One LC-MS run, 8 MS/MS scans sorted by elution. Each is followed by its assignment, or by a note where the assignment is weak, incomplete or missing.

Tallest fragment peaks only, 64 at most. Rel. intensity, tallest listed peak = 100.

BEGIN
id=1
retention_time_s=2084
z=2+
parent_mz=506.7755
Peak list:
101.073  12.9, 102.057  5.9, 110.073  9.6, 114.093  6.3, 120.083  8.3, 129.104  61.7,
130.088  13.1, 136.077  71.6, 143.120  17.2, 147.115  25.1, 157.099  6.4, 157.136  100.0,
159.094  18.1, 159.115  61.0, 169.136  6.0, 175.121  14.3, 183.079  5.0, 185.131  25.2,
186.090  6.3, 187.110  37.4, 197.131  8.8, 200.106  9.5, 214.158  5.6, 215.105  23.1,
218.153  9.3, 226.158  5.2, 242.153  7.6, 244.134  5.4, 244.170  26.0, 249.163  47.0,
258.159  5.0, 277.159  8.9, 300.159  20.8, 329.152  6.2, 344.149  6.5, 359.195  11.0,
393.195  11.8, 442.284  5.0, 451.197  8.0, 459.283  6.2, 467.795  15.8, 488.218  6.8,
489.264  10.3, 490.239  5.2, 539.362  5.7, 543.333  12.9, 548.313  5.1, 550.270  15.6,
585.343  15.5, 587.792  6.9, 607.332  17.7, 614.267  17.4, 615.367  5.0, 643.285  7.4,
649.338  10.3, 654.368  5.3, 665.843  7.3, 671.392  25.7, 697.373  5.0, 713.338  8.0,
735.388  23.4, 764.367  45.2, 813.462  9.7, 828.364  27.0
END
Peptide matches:
#1 YLQTIM[Oxidation]AR at M+1 (confidence 45%)
Interpreted peaks:
101.073: imm(Q)
136.077: imm(Y)
175.121: y1
249.163: a2
277.159: b2
359.195: y6-H2O++
393.195: y3
442.284: y4-CH4SO
543.333: y5-CH4SO
607.332: y5
671.392: y6-CH4SO
735.388: y6

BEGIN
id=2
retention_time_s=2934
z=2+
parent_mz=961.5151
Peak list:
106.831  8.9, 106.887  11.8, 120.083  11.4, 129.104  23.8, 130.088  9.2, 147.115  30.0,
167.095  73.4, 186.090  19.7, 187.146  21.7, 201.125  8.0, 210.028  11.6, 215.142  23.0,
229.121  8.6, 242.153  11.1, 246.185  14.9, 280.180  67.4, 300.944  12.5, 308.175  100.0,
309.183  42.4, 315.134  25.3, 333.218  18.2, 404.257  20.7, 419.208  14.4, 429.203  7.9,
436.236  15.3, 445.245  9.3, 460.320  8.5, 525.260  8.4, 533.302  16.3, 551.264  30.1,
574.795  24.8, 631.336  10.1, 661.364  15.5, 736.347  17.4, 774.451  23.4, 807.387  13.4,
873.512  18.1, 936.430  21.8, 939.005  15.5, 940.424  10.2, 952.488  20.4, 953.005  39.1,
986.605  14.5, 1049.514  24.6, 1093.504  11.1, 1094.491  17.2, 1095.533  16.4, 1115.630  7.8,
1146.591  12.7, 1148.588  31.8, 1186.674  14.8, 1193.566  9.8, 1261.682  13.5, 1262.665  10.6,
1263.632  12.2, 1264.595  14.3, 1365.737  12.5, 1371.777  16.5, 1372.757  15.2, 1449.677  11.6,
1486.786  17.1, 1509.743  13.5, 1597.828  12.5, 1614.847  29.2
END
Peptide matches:
#1 H[Carbamidomethyl]LQDGQAELVLQEASVK (confidence 55%)
#2 [Carbamidomethyl]-HLQDGQAELVLQEASVK (confidence 15%)
Interpreted peaks (top candidate):
129.104: y1-H2O
130.088: y1-NH3
147.115: y1
167.095: a1
186.090: int(GQ)
242.153: int(LQ)
246.185: y2
280.180: a2
308.175: b2
333.218: y3
404.257: y4
419.208: b3-NH3
436.236: b3
525.260: b9++
533.302: y5
551.264: b4
574.795: b10++
631.336: b11++
661.364: y6
736.347: b6
774.451: y7
807.387: b7
873.512: y8
936.430: b8
953.005: p-NH3++
986.605: y9
1049.514: b9
1115.630: y10
1148.588: b10
1186.674: y11
1261.682: b11
1371.777: y13
1486.786: y14
1597.828: y15-NH3
1614.847: y15

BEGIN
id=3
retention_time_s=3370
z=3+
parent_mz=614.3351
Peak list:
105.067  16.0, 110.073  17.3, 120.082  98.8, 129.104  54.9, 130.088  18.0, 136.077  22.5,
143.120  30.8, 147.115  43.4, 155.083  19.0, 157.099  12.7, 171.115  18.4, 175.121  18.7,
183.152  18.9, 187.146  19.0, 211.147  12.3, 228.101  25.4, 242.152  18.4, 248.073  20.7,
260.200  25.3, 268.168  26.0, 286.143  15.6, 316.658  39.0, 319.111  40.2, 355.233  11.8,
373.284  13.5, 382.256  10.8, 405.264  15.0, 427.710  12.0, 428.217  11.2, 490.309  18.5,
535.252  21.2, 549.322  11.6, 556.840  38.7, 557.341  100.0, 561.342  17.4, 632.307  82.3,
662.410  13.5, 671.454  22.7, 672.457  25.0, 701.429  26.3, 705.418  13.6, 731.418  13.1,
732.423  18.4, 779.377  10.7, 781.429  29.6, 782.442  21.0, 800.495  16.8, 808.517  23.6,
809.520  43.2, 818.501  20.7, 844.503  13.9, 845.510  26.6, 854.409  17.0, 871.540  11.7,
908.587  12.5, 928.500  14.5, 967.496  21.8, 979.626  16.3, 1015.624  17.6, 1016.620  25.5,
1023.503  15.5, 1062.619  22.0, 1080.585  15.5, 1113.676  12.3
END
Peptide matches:
#1 GVVGGVHVLPFFPSTGDR (confidence 90%)
Interpreted peaks:
110.073: imm(H)
120.082: imm(F)
129.104: a2
157.099: b2
175.121: y1
286.143: int(PST)
316.658: y6++
535.252: y5
632.307: y6
705.418: b8
779.377: y7
800.495: b9-H2O
818.501: b9
1023.503: y9
1062.619: b11

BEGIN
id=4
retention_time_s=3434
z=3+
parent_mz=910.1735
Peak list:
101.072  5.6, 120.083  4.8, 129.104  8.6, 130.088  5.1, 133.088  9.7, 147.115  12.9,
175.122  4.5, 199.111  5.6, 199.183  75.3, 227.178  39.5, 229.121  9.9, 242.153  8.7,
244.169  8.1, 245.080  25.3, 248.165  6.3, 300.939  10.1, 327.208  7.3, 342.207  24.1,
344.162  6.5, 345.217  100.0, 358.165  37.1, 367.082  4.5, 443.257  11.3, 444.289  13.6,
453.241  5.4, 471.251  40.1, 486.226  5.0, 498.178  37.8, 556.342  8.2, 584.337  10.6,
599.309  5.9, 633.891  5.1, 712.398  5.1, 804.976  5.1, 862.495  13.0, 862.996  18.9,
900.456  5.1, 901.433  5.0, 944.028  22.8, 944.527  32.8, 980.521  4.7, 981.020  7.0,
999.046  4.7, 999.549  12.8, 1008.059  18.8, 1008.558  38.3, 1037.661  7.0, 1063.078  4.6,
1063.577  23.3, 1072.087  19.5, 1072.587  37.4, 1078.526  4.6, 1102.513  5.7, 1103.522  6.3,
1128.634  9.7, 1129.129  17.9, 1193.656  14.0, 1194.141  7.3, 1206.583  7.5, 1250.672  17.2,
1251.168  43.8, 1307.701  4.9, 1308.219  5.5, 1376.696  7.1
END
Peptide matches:
#1 ILDELQQYDETILDRPQIVVPTK at M+2 (confidence 95%)
Interpreted peaks:
101.072: imm(Q)
129.104: y1-H2O
130.088: y1-NH3
147.115: y1
199.111: int(PT)
199.183: a2
227.178: b2
229.121: int(LD)
242.153: int(LQ)
245.080: int(DE)
248.165: y2
327.208: y3-H2O
342.207: b3
345.217: y3
358.165: int(LDE)
443.257: a4
444.289: y4
453.241: b4-H2O
471.251: b4
486.226: int(DELQ)
556.342: a5
584.337: b5
712.398: b6
804.976: y14++
862.495: y15++
862.996: y15++ isotope
944.028: y16++
944.527: y16++ isotope
999.046: y17-H2O++
999.549: y17-NH3++
1008.059: y17++
1008.558: y17++ isotope
1037.661: y9
1063.078: y18-H2O++
1063.577: y18-NH3++
1072.087: y18++
1072.587: y18++ isotope
1128.634: y19++
1129.129: y19++ isotope
1250.672: y21++
1251.168: y21++ isotope

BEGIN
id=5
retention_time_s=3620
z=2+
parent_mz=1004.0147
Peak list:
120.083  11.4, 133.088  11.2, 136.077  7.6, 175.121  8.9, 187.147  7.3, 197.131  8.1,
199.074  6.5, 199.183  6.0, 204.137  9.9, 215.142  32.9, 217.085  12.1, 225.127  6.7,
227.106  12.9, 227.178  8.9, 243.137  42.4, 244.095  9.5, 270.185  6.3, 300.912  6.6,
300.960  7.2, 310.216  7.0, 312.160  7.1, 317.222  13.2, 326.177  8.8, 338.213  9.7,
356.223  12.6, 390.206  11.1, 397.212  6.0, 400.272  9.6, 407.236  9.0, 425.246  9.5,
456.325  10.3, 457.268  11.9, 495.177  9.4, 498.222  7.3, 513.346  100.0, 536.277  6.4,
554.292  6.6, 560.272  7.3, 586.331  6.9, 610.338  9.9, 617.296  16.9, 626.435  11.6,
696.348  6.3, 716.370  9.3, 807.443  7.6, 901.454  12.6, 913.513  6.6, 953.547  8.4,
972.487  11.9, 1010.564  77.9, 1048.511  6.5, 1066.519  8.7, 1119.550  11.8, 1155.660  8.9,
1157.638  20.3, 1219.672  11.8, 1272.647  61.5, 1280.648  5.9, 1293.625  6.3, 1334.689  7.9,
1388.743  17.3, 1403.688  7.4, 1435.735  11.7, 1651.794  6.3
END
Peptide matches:
#1 TIIEFMPGMTGIVGPN[Deamidated]GSGK (confidence 80%)
Interpreted peaks:
120.083: imm(F)
187.147: a2
197.131: b2-H2O
204.137: y2
215.142: b2
270.185: int(GIV)
310.216: b3-H2O
338.213: int(IIE-H2O)
356.223: int(IIE)
390.206: int(IEF)
457.268: b4
560.272: y6
586.331: b5-H2O
617.296: y7
716.370: y8
1272.647: y14
1403.688: y15

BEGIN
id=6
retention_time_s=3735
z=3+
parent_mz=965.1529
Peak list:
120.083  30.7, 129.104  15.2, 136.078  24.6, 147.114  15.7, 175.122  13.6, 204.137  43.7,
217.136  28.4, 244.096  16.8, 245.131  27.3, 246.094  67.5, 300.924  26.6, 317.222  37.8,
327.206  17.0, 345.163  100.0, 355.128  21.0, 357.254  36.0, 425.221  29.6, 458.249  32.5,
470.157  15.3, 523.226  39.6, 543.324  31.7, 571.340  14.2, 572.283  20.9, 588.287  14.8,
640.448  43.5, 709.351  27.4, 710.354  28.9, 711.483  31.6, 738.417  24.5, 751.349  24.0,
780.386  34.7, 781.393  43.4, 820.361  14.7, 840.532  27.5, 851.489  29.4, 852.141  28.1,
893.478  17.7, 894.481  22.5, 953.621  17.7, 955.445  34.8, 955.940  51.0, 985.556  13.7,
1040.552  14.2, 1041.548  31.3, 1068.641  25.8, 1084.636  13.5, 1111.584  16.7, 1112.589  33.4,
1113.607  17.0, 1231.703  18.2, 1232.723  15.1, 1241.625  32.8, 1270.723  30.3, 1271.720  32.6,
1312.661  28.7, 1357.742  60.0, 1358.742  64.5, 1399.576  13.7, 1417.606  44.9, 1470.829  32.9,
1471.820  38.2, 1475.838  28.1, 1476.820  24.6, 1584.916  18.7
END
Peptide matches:
#1 HSVTYYSFSDTEPFYDLEAPLIIGK at M+1 (confidence 99%)
Interpreted peaks:
120.083: imm(F)
129.104: y1-H2O
136.078: imm(Y)
147.114: y1
204.137: y2
317.222: y3
425.221: b4
523.226: int(PFYD)
588.287: b5
640.448: y6
711.483: y7
738.417: y13++
751.349: b6
820.361: b7-H2O
840.532: y8
953.621: y9
1068.641: y10
1231.703: y11
1399.576: b12-H2O
1417.606: b12
1475.838: y13

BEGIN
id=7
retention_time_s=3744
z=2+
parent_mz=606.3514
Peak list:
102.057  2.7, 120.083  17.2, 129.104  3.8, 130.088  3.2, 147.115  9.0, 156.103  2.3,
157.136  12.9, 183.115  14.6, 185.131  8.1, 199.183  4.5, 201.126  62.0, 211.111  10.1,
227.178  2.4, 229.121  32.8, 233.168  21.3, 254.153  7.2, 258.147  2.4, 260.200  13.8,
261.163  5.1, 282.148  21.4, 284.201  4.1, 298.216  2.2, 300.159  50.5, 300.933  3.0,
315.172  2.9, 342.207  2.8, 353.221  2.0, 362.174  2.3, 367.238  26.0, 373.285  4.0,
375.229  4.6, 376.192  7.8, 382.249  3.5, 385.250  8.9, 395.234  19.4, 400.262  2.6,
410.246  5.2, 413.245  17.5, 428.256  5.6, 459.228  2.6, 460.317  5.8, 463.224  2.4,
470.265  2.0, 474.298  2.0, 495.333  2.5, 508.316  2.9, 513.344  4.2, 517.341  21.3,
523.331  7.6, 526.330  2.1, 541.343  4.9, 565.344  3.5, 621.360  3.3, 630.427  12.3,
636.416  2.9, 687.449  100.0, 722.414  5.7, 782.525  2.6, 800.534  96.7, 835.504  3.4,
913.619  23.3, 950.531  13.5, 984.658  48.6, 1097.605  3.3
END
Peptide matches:
#1 LFDLTFVDIK at M+1 (confidence 90%)
Interpreted peaks:
120.083: imm(F)
129.104: y1-H2O
130.088: y1-NH3
147.115: y1
233.168: a2
260.200: y2
261.163: b2
375.229: y3
376.192: b3
474.298: y4
722.414: y6
835.504: y7
950.531: y8
1097.605: y9

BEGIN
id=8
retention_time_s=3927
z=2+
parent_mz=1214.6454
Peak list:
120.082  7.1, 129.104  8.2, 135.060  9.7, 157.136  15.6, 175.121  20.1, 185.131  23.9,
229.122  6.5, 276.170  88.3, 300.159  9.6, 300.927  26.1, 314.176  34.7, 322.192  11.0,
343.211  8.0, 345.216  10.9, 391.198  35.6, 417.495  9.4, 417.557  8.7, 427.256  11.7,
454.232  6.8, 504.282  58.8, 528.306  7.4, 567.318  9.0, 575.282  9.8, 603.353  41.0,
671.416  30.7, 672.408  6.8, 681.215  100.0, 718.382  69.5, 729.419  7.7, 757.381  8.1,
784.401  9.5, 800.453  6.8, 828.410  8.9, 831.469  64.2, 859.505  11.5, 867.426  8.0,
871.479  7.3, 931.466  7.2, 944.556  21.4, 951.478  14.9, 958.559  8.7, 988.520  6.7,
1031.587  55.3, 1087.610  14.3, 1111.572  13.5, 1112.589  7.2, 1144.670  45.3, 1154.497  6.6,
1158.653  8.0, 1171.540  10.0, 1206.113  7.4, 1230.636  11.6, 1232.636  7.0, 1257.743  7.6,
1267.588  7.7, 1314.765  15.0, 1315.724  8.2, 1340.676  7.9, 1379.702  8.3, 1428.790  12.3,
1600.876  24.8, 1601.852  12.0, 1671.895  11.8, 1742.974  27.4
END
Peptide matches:
#1 AIELTNDAGDNGILSILN[Deamidated]VIDTR (confidence 99%)
Interpreted peaks:
157.136: a2
175.121: y1
185.131: b2
229.122: int(LN[Deamidated])
276.170: y2
314.176: b3
391.198: y3
427.256: b4
504.282: y4
528.306: b5
603.353: y5
718.382: y6
757.381: b7
828.410: b8
831.469: y7
867.426: b9-H2O
944.556: y8
1031.587: y9
1144.670: y10
1154.497: b12-NH3
1171.540: b12
1206.113: p-NH3++
1257.743: y11
1267.588: b13-NH3
1314.765: y12
1379.702: b14-H2O
1428.790: y13
1600.876: y15
1671.895: y16

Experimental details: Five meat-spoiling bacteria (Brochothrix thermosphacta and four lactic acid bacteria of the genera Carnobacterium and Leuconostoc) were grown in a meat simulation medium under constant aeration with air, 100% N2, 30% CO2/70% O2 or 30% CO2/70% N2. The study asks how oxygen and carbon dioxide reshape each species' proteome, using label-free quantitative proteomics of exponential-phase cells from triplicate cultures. Recorded for this sample: material: bacterial cells; medium: meat simulation medium; time: exponential growth phase. Proteins were subjected to digestion with trypsin. Fragmentation by HCD; spectra measured on Q Exactive HF-X.